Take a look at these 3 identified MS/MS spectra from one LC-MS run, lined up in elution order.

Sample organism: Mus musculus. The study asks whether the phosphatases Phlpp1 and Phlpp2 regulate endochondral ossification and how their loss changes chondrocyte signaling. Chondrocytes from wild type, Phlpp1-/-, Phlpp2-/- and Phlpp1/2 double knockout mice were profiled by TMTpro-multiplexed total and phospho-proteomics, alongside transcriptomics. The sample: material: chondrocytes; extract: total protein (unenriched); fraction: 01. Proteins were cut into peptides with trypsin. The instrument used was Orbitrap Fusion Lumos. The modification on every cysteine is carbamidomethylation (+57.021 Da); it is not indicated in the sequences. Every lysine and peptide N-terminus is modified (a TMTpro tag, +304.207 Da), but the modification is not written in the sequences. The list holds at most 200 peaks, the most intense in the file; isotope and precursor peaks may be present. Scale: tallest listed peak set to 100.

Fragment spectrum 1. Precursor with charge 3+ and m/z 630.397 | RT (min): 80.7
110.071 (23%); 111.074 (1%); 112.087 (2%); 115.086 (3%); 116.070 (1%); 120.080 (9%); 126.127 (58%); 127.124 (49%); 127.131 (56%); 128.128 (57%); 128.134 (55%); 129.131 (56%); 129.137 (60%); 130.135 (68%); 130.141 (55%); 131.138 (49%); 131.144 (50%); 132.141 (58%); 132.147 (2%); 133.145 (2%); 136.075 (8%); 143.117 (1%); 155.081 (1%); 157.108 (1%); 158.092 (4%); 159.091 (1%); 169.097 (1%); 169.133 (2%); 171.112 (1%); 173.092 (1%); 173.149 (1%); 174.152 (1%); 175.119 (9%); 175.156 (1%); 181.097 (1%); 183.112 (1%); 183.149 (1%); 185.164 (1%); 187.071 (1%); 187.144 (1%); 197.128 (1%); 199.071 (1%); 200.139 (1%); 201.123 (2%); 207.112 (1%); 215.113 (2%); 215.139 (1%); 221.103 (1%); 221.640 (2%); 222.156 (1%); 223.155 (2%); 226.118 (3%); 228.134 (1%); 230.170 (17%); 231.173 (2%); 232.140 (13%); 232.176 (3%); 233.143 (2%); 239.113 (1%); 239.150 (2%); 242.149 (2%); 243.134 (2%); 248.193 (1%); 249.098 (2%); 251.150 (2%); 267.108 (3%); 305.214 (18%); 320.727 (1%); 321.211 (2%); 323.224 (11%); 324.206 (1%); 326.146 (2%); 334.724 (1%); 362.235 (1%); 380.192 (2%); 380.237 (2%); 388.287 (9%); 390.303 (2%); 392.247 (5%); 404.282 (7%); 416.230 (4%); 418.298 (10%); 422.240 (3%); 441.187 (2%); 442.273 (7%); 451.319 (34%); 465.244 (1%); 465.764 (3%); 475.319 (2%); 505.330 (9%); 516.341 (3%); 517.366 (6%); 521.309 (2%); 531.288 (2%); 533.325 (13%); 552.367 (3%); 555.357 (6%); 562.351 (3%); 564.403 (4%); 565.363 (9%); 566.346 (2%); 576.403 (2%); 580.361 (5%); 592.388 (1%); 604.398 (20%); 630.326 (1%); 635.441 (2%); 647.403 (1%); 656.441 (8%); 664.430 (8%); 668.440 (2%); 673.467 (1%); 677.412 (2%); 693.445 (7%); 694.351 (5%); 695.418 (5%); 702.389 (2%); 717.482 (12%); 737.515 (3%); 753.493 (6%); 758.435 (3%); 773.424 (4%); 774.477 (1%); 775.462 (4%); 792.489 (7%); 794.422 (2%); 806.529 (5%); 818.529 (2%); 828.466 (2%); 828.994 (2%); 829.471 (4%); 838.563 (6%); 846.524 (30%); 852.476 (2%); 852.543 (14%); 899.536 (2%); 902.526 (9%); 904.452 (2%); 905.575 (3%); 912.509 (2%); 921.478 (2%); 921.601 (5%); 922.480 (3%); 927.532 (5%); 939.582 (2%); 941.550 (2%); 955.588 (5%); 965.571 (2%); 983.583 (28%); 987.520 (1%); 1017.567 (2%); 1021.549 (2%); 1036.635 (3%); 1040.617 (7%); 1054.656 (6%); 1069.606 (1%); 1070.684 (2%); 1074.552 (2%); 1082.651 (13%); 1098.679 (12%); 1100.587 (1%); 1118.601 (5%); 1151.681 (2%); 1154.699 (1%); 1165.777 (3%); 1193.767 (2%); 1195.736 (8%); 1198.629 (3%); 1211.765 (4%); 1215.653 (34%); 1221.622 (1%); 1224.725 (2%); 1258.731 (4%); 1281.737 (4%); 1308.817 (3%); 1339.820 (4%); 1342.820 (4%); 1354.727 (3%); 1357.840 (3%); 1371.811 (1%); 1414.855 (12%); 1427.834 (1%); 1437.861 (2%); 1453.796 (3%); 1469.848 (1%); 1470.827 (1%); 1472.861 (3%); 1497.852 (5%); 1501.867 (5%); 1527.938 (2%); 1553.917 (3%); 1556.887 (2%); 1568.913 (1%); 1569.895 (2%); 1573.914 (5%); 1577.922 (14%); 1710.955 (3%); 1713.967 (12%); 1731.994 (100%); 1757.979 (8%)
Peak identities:
451.319,y1+
580.361,y2+
693.445,y3+
806.529,y4+
1036.635,y6+
737.515,b1+
852.543,b2+
983.583,b3+
1082.651,b4+
1195.736,b5+
1308.817,b6+
1437.861,b7+
562.351,y2-H2O+
965.571,b3-H2O+
955.588,a3+
1054.656,a4+
305.214,intact tag
126.127,reporter ion
127.124,reporter ion
127.131,reporter ion
128.128,reporter ion
128.134,reporter ion
129.131,reporter ion
129.137,reporter ion
130.135,reporter ion
130.141,reporter ion
131.138,reporter ion
131.144,reporter ion
132.141,reporter ion
132.147,reporter ion
133.145,reporter ion
Call: KDMVILEK with an M+1 precursor
Probability correct: 0.99
Runners-up: n/a
Calculated monoisotopic mass: 1887.1685 Da
Residues whose order the peaks leave open: none

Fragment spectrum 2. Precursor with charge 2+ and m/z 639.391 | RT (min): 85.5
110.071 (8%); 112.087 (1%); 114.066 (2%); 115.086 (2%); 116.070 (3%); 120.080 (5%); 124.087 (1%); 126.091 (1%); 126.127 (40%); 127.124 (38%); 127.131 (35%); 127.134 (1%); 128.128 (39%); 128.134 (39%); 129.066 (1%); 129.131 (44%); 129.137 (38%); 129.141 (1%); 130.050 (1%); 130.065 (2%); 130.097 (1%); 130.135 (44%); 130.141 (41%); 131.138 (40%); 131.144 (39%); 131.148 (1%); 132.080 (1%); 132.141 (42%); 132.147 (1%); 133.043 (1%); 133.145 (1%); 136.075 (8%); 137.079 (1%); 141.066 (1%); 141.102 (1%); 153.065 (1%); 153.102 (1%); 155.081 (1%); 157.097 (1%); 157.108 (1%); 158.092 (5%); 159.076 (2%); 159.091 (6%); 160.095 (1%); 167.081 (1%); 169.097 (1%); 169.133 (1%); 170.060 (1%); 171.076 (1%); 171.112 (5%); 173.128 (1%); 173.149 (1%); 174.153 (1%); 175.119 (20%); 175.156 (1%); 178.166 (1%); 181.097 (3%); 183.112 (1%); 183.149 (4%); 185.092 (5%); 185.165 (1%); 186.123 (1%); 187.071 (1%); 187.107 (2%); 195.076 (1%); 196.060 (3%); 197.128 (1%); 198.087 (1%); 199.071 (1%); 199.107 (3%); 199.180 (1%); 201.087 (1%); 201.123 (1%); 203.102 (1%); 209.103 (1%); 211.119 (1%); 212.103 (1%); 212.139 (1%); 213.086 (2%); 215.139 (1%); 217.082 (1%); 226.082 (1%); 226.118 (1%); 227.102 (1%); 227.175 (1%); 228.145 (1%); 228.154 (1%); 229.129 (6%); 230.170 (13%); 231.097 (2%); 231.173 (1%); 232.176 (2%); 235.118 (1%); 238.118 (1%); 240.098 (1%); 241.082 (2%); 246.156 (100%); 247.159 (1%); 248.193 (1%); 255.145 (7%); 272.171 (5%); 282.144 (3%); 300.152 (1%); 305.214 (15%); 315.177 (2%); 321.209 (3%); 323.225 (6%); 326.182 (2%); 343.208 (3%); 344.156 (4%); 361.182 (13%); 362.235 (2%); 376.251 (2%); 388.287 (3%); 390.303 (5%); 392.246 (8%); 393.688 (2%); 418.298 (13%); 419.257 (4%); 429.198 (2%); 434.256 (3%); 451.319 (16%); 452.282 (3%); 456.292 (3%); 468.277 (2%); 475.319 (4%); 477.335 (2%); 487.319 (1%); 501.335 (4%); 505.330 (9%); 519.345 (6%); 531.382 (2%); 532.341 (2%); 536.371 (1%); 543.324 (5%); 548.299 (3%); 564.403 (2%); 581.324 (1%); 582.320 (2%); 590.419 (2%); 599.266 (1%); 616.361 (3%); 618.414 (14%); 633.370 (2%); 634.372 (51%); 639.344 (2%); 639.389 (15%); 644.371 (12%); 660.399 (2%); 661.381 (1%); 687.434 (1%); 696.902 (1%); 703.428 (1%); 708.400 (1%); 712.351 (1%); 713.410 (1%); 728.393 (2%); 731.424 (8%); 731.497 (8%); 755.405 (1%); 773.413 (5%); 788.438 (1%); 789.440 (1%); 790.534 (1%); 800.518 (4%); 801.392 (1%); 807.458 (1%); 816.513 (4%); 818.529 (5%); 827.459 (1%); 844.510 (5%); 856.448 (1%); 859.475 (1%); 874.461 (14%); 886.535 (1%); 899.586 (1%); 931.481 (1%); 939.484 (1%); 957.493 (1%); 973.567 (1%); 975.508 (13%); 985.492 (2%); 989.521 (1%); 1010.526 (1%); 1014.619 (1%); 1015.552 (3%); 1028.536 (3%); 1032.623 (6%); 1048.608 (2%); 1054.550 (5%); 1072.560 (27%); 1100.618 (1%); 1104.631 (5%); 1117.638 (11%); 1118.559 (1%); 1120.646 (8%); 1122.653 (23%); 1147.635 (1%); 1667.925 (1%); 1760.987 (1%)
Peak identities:
175.119,y1+
246.156,y2+
361.182,y3+
886.535,y8+
392.246,b1+
505.330,b2+
618.414,b3+
731.497,b4+
818.529,b5+
1032.623,b7+
157.108,y1-H2O+
158.092,y1-NH3+
228.145,y2-H2O+
229.129,y2-NH3+
344.156,y3-NH3+
487.319,b2-H2O+
800.518,b5-H2O+
899.586,b6-H2O+
1014.619,b7-H2O+
477.335,a2+
590.419,a3+
790.534,a5+
639.389,parent++
112.087,imm. R-NH3
305.214,intact tag
126.127,reporter ion
127.124,reporter ion
127.131,reporter ion
127.134,reporter ion
128.128,reporter ion
128.134,reporter ion
129.131,reporter ion
129.137,reporter ion
129.141,reporter ion
130.135,reporter ion
130.141,reporter ion
131.138,reporter ion
131.144,reporter ion
131.148,reporter ion
132.141,reporter ion
132.147,reporter ion
133.145,reporter ion
247.159,y2+ M+1
Call: SLLLSVN[+0.9840]AR
Probability correct: 0.99
Runners-up: n/a
Calculated monoisotopic mass: 1276.7675 Da
Residues whose order the peaks leave open: none

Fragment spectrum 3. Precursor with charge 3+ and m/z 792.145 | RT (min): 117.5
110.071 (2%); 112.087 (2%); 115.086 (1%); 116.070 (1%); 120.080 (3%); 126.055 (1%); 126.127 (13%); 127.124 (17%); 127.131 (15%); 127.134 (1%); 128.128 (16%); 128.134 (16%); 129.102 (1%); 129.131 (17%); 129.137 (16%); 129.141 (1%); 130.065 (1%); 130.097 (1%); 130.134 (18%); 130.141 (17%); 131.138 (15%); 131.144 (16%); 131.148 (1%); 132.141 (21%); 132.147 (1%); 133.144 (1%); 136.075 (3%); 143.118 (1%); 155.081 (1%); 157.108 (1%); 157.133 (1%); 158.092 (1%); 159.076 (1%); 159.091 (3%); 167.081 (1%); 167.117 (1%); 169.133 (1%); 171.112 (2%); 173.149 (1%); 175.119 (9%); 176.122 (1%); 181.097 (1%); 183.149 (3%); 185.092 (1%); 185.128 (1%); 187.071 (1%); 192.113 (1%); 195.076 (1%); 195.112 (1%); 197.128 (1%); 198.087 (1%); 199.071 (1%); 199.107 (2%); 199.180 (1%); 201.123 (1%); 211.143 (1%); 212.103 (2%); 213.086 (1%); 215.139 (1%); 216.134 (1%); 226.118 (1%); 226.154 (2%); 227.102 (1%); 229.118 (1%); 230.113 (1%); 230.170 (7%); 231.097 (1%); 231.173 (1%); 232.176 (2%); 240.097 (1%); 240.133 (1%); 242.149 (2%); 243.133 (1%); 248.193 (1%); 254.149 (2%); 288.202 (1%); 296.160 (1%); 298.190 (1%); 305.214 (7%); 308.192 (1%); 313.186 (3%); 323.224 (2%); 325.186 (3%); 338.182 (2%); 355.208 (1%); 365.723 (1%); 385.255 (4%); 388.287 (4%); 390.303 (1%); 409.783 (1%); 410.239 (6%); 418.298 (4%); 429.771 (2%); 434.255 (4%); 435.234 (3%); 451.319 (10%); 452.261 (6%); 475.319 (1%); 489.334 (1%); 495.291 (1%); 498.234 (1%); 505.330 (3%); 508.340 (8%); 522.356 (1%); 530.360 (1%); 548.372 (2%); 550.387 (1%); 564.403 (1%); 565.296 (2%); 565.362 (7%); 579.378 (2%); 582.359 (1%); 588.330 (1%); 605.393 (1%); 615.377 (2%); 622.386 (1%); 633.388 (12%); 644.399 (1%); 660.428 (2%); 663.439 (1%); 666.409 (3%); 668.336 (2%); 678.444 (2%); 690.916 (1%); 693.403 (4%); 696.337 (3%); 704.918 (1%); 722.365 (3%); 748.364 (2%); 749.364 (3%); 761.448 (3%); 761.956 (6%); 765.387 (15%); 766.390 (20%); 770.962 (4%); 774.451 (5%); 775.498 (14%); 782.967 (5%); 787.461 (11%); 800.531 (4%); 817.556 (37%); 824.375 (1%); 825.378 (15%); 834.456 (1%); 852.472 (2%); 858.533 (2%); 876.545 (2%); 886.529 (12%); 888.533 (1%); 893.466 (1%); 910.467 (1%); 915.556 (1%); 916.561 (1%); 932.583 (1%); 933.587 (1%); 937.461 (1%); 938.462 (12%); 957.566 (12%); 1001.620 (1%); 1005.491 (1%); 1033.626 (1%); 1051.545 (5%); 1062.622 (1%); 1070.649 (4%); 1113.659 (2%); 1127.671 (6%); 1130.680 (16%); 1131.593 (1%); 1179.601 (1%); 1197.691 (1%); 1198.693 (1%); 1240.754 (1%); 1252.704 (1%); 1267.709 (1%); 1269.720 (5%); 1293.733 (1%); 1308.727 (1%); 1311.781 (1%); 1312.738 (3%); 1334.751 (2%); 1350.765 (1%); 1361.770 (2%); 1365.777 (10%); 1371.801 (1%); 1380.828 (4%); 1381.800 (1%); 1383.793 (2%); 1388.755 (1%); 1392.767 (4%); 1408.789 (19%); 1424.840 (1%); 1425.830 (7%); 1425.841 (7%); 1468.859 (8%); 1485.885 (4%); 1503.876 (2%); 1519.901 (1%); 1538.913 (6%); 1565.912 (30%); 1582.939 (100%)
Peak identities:
451.319,y1+
508.340,y2+
565.362,y3+
678.444,y4+
775.498,y5+
876.545,y6+
1062.622,y7+
418.298,b1+
505.330,b2+
633.388,b3+
787.461,b5+
886.529,b6+
957.566,b7+
1070.649,b8+
1127.671,b9+
1240.754,b10+
1311.781,b11+
858.533,y6-H2O+
429.771,y6-H2O++
615.377,b3-H2O+
390.303,a1+
605.393,a3+
159.091,imm. W
305.214,intact tag
126.127,reporter ion
127.124,reporter ion
127.131,reporter ion
127.134,reporter ion
128.128,reporter ion
128.134,reporter ion
129.131,reporter ion
129.137,reporter ion
129.141,reporter ion
130.134,reporter ion
130.141,reporter ion
131.138,reporter ion
131.144,reporter ion
131.148,reporter ion
132.141,reporter ion
132.147,reporter ion
133.144,reporter ion
Call: LSQPGVAIGLAWTPLGGK with an M+1 precursor
Probability correct: 0.99
Runners-up: n/a
Calculated monoisotopic mass: 2372.4077 Da
Residues whose order the peaks leave open: P4-G5